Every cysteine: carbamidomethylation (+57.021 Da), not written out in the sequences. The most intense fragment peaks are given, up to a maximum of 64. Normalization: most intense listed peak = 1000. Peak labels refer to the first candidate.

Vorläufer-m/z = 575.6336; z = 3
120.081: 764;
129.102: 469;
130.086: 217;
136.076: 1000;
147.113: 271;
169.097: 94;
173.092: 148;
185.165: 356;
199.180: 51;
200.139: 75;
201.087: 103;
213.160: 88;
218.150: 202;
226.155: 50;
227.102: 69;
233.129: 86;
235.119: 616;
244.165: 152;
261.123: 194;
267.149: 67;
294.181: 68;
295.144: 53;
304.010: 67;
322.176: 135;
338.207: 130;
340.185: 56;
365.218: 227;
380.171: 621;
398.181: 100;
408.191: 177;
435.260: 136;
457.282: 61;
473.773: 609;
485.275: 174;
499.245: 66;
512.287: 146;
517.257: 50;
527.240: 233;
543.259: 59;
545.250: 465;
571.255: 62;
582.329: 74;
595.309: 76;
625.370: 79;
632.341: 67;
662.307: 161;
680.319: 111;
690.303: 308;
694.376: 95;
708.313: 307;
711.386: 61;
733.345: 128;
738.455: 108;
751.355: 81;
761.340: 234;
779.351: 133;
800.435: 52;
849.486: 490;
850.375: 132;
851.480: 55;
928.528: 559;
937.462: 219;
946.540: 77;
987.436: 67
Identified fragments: 147.113 y1 +K, 218.150 y2 +A, 365.218 y3 +F, 512.287 y4 +F, 625.370 y5 +L, 738.455 y6 +L, 849.486 y7 +E[Dehydrated], 946.540 y8 +P, 473.773 y8(2+), 235.119 b2 +HP, 398.181 b3 +Y, 545.250 b4 +F, 708.313 b5 +Y, 779.351 b6 +A, 987.436 b8 +PE[Dehydrated], 129.102 y1-18, 130.086 y1-17, 200.139 y2-18, 928.528 y8-18, 380.171 b3-18, 527.240 b4-18, 690.303 b5-18, 761.340 b6-18, 517.257 a4, 680.319 a5, 751.355 a6, 169.097 int. AP, 233.129 int. PY-28, 261.123 int. PY, 267.149 int. FF-28, 295.144 int. FF, 322.176 int. PE[Dehydrated]L, 338.207 int. E[Dehydrated]LL, 408.191 int. PYF, 435.260 int. PE[Dehydrated]LL, 485.275 int. E[Dehydrated]LLF, 571.255 int. PYFY, 582.329 int. PE[Dehydrated]LLF, 120.081 F immonium, 136.076 Y immonium
Candidates, best first:
- HPYFYAPE[Dehydrated]LLFFAK - high
Formula: C90H117N17O18; Calculated monoisotopic mass: 1723.8762 Da; Error: +1.6 ppm; Share of listed intensity explained: 80%; Backbone bonds with an ion: 12 of 13; Protein match: Albumin (ALB, P02768); Protein positions: 170-183; Precursor neutral mass: 1723.879 Da; Stretches of unproven order: H1-P2

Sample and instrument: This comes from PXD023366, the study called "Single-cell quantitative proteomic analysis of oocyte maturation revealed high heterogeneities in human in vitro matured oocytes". The material is from Homo sapiens. Recorded for this sample: material: oocyte (single cell); time: germinal vesicle stage; treatment: none (immature). Digestion: trypsin. MS2 spectra: HCD, acquired on Q Exactive HF.